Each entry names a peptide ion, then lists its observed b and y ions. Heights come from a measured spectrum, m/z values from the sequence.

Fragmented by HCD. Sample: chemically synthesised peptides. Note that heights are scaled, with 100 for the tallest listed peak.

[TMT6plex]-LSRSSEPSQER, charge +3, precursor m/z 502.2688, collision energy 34
175.119	76	y1
293.697	16	b3++
304.162	5	y2
308.656	22	y5++
337.213	3	b4++
343.254	8	b1
380.729	5	b5++
432.220	6	y3
445.251	59	b6++
493.777	9	b7++
519.252	18	y4
537.293	22	b8++
581.776	8	y10++
601.322	31	b9++
616.305	100	y5
665.844	38	b10++
745.348	7	y6
832.380	11	y7
889.494	4	b6
919.412	14	y8
1073.579	2	b8

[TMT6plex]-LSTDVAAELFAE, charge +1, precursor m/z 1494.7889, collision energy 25
343.254	8	b1
430.286	7	b2
531.334	6	b3
646.361	49	b4
745.429	43	b5
816.466	50	b6
849.435	1	y8
887.504	46	b7
1016.546	88	b8
1129.630	100	b9
1152.542	2	y11
1276.699	69	b10
1347.736	47	b11

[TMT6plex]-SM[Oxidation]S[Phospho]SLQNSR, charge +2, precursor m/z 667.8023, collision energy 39
175.119	100	y1
262.151	38	y2
317.202	79	b1
376.194	32	y3
464.238	12	b2
504.252	43	y4
617.337	27	y5
704.369	82	y6

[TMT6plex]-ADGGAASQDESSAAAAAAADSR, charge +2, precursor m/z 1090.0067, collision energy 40
175.119	13	y1
262.151	100	y2
301.207	13	b1
377.178	4	y3
416.234	41	b2
448.215	3	y4
473.256	7	b3
519.252	4	y5
530.277	17	b4
590.289	6	y6
601.314	26	b5
661.326	6	y7
672.351	25	b6
732.363	5	y8
759.383	10	b7
803.401	5	y9
874.438	5	y10
887.442	8	b8
961.470	5	y11
1002.469	20	b9
1048.502	11	y12
1131.512	8	b10
1177.544	22	y13
1218.544	4	b11
1292.571	5	y14
1305.576	4	b12
1376.613	5	b13
1420.630	3	y15
1447.650	5	b14
1507.662	6	y16
1518.687	3	b15
1578.699	4	y17
1589.724	2	b16
1649.736	2	y18
1660.761	1	b17
1706.758	2	y19
1763.779	12	y20
1878.806	2	y21
1917.862	2	b20

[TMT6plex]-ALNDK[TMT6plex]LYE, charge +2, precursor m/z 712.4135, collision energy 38
301.207	69	b1
311.124	4	y2
414.291	35	b2
500.813	57	b5++
528.334	20	b3
557.355	64	b6++
638.887	39	b7++
643.361	100	b4
781.466	55	y4
896.493	10	y5
1000.619	2	b5
1010.536	15	y6
1123.620	19	y7

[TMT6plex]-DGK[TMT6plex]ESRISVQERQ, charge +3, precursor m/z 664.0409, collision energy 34
147.076	23	y1
303.178	29	y2
345.197	34	b1
432.220	3	y3
444.763	6	b4++
488.279	9	b5++
508.286	5	y8++
551.802	100	y9++
560.279	3	y4
566.330	18	b6++
666.388	5	b8++
746.379	17	y6
779.951	6	b10++
823.463	30	y12++
844.473	34	b11++
859.463	15	y7
888.519	25	b4

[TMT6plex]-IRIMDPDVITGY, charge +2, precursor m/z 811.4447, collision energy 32
182.081	12	y1
239.103	11	y2
340.150	12	y3
453.234	3	y4
478.283	2	b6++
499.355	2	b2
535.797	100	b7++
585.331	65	b8++
641.873	53	b9++
692.397	24	b10++
720.908	11	b11++
743.480	2	b4
764.383	7	y7
858.507	52	b5
1070.587	24	b7
1169.655	25	b8
1282.739	14	b9